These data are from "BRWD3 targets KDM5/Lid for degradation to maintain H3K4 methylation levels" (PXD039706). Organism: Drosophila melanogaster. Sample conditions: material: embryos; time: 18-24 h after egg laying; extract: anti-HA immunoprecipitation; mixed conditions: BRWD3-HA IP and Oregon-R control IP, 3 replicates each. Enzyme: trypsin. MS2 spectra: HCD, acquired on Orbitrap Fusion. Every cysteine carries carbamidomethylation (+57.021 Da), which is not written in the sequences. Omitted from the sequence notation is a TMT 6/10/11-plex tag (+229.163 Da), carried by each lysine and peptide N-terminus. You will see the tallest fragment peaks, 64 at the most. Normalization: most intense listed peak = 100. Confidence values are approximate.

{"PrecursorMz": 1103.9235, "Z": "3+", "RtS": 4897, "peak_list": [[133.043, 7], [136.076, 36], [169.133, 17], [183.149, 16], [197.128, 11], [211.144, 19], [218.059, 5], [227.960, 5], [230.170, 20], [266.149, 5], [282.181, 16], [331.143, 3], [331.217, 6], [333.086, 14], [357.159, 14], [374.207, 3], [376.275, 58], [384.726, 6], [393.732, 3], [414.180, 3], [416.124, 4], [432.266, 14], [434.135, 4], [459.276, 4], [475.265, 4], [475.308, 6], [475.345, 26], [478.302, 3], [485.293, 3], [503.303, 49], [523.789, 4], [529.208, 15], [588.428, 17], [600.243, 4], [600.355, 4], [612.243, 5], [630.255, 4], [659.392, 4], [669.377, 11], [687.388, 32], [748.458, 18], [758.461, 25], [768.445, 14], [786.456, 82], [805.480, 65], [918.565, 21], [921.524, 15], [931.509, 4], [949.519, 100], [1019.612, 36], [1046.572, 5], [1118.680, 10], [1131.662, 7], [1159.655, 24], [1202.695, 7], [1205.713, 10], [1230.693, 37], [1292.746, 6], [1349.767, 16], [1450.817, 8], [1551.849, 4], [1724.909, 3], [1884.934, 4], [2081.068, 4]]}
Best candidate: TTAPSVYPLAPVCGDTTGSSVTLGCLVK
Match confidence: 99%
Calculated monoisotopic mass: 3308.7402 Da
Precursor error: +2.6 ppm
Explained intensity: 95%
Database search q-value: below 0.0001
Assignments: 133.043 immonium C(cam); 136.076 immonium Y; 169.133 int. PV-CO; 183.149 int. PL-CO; 197.128 int. PV; 211.144 int. PL; 218.059 int. CG; 230.170 whole tag; 282.181 int. PLA; 331.143 int. LGC; 331.217 b1; 333.086 int. CGD; 357.159 int. PVC; 374.207 int. YPL; 376.275 y1; 414.180 int. PVCG; 432.266 b2; 434.135 int. CGDT; 475.308 a3; 475.345 y2; 478.302 int. PLAPV; 485.293 b3-H2O; 503.303 b3; 529.208 int. PVCGD; 588.428 y3; 600.355 b4; 630.255 int. PVCGDT; 659.392 a5; 669.377 b5-H2O; 687.388 b5; 748.458 y4; 758.461 a6; 768.445 b6-H2O; 786.456 b6; 805.480 y5; 918.565 y6; 921.524 a7; 931.509 b7-H2O; 949.519 b7; 1019.612 y7; 1046.572 b8; 1118.680 y8; 1131.662 a9; 1159.655 b9; 1202.695 a10; 1205.713 y9; 1230.693 b10; 1292.746 y10; 1349.767 y11; 1450.817 y12; 1551.849 y13